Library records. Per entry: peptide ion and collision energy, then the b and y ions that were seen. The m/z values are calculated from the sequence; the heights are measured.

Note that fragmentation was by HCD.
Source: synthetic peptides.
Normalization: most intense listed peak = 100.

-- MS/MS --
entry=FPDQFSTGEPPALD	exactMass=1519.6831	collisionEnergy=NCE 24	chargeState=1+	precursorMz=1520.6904
   ProductMz      rel_int   assignment
--------------------------------------
     415.219            1         y(4)
     488.214            2         b(4)
     512.271           97         y(5)
     635.282            2         b(5)
     641.314            1         y(6)
     698.336            1         y(7)
     722.314            2         b(6)
     799.383            5         y(8)
     823.362            6         b(7)
     880.384            4         b(8)
     886.415            6         y(9)
    1009.426          100         b(9)
    1033.484            3        y(10)
    1106.479            7        b(10)
    1274.569           11        b(12)
    1387.653           23        b(13)

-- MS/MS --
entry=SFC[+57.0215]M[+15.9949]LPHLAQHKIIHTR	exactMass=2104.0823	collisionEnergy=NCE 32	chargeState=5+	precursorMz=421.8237
   ProductMz      rel_int   assignment
--------------------------------------
     175.119           17         y(1)
     207.116          100       y(3)²⁺
     263.658            2       y(4)²⁺
     276.167           10         y(2)
     302.187            2       y(7)³⁺
     320.200            2       y(5)²⁺
     384.248            7       y(6)²⁺
     406.247            2      y(10)³⁺
     413.226           25         y(3)
     451.934           12      y(11)³⁺
     452.777            8       y(7)²⁺
     484.285           19      y(12)³⁺
     521.979            3      y(13)³⁺
     526.310           34         y(4)
     552.325           14       y(9)²⁺
     570.991            2      y(14)³⁺
     608.867           18      y(10)²⁺
     624.335            3      y(15)³⁺
     639.394           35         y(5)
     655.258            4         b(5)
     677.397           10      y(11)²⁺
     725.923           12      y(12)²⁺
     767.489            9         y(6)
     904.548            4         y(7)

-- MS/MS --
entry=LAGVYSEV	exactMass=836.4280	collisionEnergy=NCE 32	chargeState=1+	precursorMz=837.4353
   ProductMz      rel_int   assignment
--------------------------------------
     118.086            2         y(1)
     185.128           31         b(2)
     242.150          100         b(3)
     247.129           15         y(2)
     334.161           14         y(3)
     341.218           46         b(4)
     497.224           17         y(4)
     504.282            9         b(5)
     591.314            2         b(6)
     720.356            4         b(7)

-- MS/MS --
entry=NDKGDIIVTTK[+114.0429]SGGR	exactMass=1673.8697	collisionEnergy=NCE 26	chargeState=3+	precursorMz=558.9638
   ProductMz      rel_int   assignment
--------------------------------------
     175.119            2         y(1)
     230.077            3         b(2)
     232.140            3         y(2)
     289.162           13         y(3)
     309.670            8       y(5)²⁺
     322.156            1       b(6)²⁺
     358.172            2         b(3)
     360.193           24       y(6)²⁺
     376.194           51         y(4)
     378.698           12       b(7)²⁺
     410.717           57       y(7)²⁺
     428.232           12       b(8)²⁺
     460.251           26       y(8)²⁺
     478.756           12       b(9)²⁺
     516.793            4       y(9)²⁺
     530.221            8         b(5)
     573.336            1      y(10)²⁺
     618.332           41         y(5)
     643.305           63         b(6)
     650.349            6      b(11)²⁺
     659.360            5      y(12)²⁺
     693.865            2      b(12)²⁺
     719.379           52         y(6)
     723.407            7      y(13)²⁺
     750.886            1      b(14)²⁺
     756.389           90         b(7)
     780.921            3      y(14)²⁺
     820.427          100         y(7)
     855.457           35         b(8)
     919.496           33         y(8)
     956.505            8         b(9)
    1032.580            1         y(9)
    1057.552            3        b(10)

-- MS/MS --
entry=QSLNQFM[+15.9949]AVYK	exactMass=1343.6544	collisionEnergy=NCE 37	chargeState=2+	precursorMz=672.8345
   ProductMz      rel_int   assignment
--------------------------------------
     147.113           54         y(1)
     216.098           30         b(2)
     310.176          100         y(2)
     329.182           14         b(3)
     409.245           20         y(3)
     443.225           10         b(4)
     480.282           34         y(4)
     627.317           20         y(5)
     774.385           22         y(6)
     902.444            7         y(7)
    1016.487            8         y(8)
    1129.571            3         y(9)

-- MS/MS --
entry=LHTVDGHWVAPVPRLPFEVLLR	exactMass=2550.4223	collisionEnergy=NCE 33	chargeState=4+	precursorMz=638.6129
   ProductMz      rel_int   assignment
--------------------------------------
     175.119            8         y(1)
     251.150           39         b(2)
     352.198            3         b(3)
     380.690            7       b(7)²⁺
     473.730           17       b(8)²⁺
     479.298            2      y(12)³⁺
     500.355            3         y(4)
     523.264            6       b(9)²⁺
     558.783            3      b(10)²⁺
     566.293            2         b(5)
     620.382           10      y(10)²⁺
     623.315            2         b(6)
     643.712            4      y(16)³⁺
     662.719            6      y(17)³⁺
     669.916            3      y(11)²⁺
     701.062            7      y(18)³⁺
     718.443           94      y(12)²⁺
     734.084            9      y(19)³⁺
     753.961          100      y(13)²⁺
     760.374           20         b(7)
     767.767           49      y(20)³⁺
     803.496           77      y(14)²⁺
     813.453            4      y(21)³⁺
     873.519            4         y(7)
     896.535           42      y(15)²⁺
     986.603            3         y(8)
     993.575            2      y(17)²⁺
    1051.089            8      y(18)²⁺
    1100.623            2      y(19)²⁺

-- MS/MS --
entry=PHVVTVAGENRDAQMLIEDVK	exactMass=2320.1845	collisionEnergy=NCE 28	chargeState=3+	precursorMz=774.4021
   ProductMz      rel_int   assignment
--------------------------------------
     147.113           10         y(1)
     235.119          100         b(2)
     246.181           25         y(2)
     334.187           25         b(3)
     361.208            5         y(3)
     433.256           11         b(4)
     490.251            7         y(4)
     534.303            3         b(5)
     603.335            4         y(5)
     633.372            5         b(6)
     704.409            4         b(7)
     716.367            6      y(12)²⁺
     737.873            6      b(14)²⁺
     803.394            8      b(15)²⁺
     809.399           11      y(14)²⁺
     844.917           13      y(15)²⁺
     859.936            9      b(16)²⁺
     894.451           12      y(16)²⁺
     916.478            6      b(17)²⁺
     944.975           35      y(17)²⁺
     994.510           77      y(18)²⁺
    1038.513           16      b(19)²⁺
    1044.044           82      y(19)²⁺
    1112.573            4      y(20)²⁺

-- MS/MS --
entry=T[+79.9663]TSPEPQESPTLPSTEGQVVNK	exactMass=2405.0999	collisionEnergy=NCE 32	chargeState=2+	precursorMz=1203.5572
   ProductMz      rel_int   assignment
--------------------------------------
     261.156           14         y(2)
     360.224           12         y(3)
     459.293            7         y(4)
     644.373           14         y(6)
     773.415            7         y(7)
     874.463            4         y(8)
     905.963           49      y(17)²⁺
     961.495            4         y(9)
    1019.010           24      y(19)²⁺
    1058.548          100        y(10)
    1062.526            5      y(20)²⁺
    1171.632           11        y(11)
    1272.679            3        y(12)
    1369.732           47        y(13)
    1456.764           24        y(14)
    1585.807            6        y(15)
    1810.918           10        y(17)

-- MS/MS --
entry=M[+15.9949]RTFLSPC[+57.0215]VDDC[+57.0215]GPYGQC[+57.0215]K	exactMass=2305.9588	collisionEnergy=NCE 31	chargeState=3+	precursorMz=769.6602
   ProductMz      rel_int   assignment
--------------------------------------
     147.113           12         y(1)
     304.144            2         b(2)
     307.143           29         y(2)
     376.673           12       y(6)²⁺
     405.191            4         b(3)
     425.218            7       b(7)²⁺
     435.202            3         y(3)
     485.199            3       y(8)²⁺
     492.223           34         y(4)
     505.233            4       b(8)²⁺
     552.260           10         b(4)
     554.768            2       b(9)²⁺
     655.287            9         y(5)
     665.344           35         b(5)
     752.376          100         b(6)
     778.302           23      y(13)²⁺
     809.361           49         y(7)
     969.392           23         y(8)
    1009.459           17         b(8)
    1084.419           19         y(9)
    1108.528            6         b(9)
    1199.446           41        y(10)
    1223.555            3        b(10)
    1298.514           13        y(11)
    1555.634            6        b(13)

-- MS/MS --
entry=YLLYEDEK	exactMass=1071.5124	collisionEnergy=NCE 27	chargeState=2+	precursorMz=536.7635
   ProductMz      rel_int   assignment
--------------------------------------
     147.113            2         y(1)
     276.155            9         y(2)
     277.155           54         b(2)
     390.239            6         b(3)
     391.182            6         y(3)
     398.690            4       y(6)²⁺
     520.225            9         y(4)
     683.288           36         y(5)
     796.372          100         y(6)
     797.372           50         b(6)
     909.456           13         y(7)

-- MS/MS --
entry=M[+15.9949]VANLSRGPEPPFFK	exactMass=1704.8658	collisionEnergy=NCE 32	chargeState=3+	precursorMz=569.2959
   ProductMz      rel_int   assignment
--------------------------------------
     147.113           13         y(1)
     247.111           17         b(2)
     294.181           19         y(2)
     318.148           10         b(3)
     318.181            2       y(5)²⁺
     441.250            1         y(3)
     536.266            2      b(10)²⁺
     537.790            2       y(9)²⁺
     538.302            8         y(4)
     545.275            2         b(5)
     581.306           13      y(10)²⁺
     635.355           41         y(5)
     637.848           12      y(11)²⁺
     694.870           33      y(12)²⁺
     730.388          100      y(13)²⁺
     779.922           13      y(14)²⁺
     861.451            2         y(7)
     918.472            4         y(8)
    1071.525            1        b(10)
    1161.605            2        y(10)